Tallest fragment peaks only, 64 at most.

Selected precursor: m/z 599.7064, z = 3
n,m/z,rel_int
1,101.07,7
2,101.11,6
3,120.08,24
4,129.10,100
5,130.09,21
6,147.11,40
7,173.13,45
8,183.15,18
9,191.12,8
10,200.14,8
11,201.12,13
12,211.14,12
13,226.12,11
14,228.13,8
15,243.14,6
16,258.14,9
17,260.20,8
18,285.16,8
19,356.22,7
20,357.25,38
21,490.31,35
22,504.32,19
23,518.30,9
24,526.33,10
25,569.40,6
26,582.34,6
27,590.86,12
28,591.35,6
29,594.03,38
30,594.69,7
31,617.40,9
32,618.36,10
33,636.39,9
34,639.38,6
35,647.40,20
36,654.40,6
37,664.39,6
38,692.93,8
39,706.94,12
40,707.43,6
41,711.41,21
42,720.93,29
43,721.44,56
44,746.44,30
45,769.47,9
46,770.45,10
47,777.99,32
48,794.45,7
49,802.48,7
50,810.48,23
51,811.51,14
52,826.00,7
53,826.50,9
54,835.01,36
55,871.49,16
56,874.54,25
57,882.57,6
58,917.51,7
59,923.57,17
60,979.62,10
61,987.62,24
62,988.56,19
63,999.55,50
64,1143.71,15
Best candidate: KNIGLQGVLKEIFPIK (0.99)
Modified residues: none | Error: +2.8 ppm | Matched intensity: 71% | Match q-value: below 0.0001 | From protein: DNA-directed RNA polymerase subunit beta (rpoB, B2UQY2) | Position in protein: 41-56 | Organism: Akkermansia muciniphila | Order not shown by the fragments: none
Peaks accounted for: 129.10: y1-H2O | 721.44: y13++ | 147.11: y1 | 357.25: y3 | 594.03: p-NH3+++ | 835.01: y15++ | 777.99: y14++ | 746.44: y6 | 720.93: b13++ | 874.54: y7 | 120.08: Imm-F | 987.62: y8 | 810.48: b8 | 711.41: b7 | 130.09: y1-NH3 | 647.40: b12++ | 504.32: y4 | 183.15: internal-PI-CO | 923.57: b9 | 1143.71: y10 | 590.86: b11++ | 211.14: internal-PI | 226.12: b2-NH3 | 526.33: b5 | 617.40: y5 | 518.30: internal-KEIF | 258.14: internal-KE | 826.50: y15-NH3++ | 636.39: y11++ | 200.14: internal-NI-CO | 260.20: y2 | 692.93: y12++ | 285.16: internal-NIG | 228.13: internal-NI | 826.00: b15++ | 101.07: Imm-Q | 101.11: a1 | 654.40: b6 | 582.34: b11-NH3++ | 243.14: b2

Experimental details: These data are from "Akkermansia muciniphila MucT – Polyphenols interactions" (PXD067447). The sample was sourced from Akkermansia muciniphila ATCC BAA-835. Sample conditions: strain: MucT (ATCC BAA-835); material: cells; medium: basal medium; treatment: vehicle control; time: 12 h. Cleaved with trypsin. Fragmentation was carried out by HCD, with Orbitrap Exploris 480 as the instrument.